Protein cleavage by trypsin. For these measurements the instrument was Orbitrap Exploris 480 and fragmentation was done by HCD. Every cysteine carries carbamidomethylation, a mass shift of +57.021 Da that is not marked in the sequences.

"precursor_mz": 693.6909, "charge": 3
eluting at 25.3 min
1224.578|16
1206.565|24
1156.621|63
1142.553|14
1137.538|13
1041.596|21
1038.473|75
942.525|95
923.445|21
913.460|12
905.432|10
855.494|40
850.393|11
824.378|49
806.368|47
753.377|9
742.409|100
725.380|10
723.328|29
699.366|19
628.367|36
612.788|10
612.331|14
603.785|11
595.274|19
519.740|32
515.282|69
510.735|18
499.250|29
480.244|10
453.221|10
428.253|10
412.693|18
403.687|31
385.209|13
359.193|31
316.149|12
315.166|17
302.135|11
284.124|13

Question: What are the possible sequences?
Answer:
- STKYDQTVDVSINLGVDPK, confident, 99%

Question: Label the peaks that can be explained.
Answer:
| m/z | ion |
|---|---|
| 359.193 | y3 |
| 515.282 | y5 |
| 628.367 | y6 |
| 742.409 | y7 |
| 855.494 | y8 |
| 428.253 | y8²⁺ |
| 942.525 | y9 |
| 1041.596 | y10 |
| 1156.621 | y11 |
| 480.244 | b4 |
| 595.274 | b5 |
| 723.328 | b6 |
| 824.378 | b7 |
| 412.693 | b7²⁺ |
| 923.445 | b8 |
| 1038.473 | b9 |
| 519.740 | b9²⁺ |
| 1137.538 | b10 |
| 1224.578 | b11 |
| 612.788 | b11²⁺ |
| 725.380 | y7-NH3 |
| 806.368 | b7-H2O |
| 403.687 | b7-H2O²⁺ |
| 905.432 | b8-H2O |
| 453.221 | b8-H2O²⁺ |
| 510.735 | b9-H2O²⁺ |
| 1206.565 | b11-H2O |
| 603.785 | b11-H2O²⁺ |
| 284.124 | internal DVS-H2O |
| 302.135 | internal DVS |
| 315.166 | internal SIN |
| 316.149 | internal TVD |
| 385.209 | internal LGVD |

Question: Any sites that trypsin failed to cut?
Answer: Cleavage was missed after K3, for a total of 1.

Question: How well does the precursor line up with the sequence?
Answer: By calculation the m/z is 693.6917, which means an error of -1.1 ppm.